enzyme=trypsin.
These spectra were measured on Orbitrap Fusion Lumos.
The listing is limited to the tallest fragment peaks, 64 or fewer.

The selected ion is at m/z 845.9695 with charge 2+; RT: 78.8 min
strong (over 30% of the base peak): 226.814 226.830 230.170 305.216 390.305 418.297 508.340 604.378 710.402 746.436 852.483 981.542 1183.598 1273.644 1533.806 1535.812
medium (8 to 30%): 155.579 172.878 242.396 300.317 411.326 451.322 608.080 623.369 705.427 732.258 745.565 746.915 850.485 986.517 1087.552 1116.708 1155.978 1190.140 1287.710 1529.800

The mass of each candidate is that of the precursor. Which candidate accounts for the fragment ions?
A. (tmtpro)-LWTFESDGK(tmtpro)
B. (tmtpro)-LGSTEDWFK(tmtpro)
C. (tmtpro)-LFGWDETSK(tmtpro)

Select A ((tmtpro)-LWTFESDGK(tmtpro)).

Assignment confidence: 0.99
Fragment assignments: 305.216 cleaved tag, 390.305 a1, 418.297 b1, 451.322 y1, 508.340 y2, 604.378 b2, 623.369 y3, 705.427 b3, 710.402 y4, 852.483 b4, 981.542 b5, 986.517 y6, 1087.552 y7, 1183.598 b7, 1273.644 y8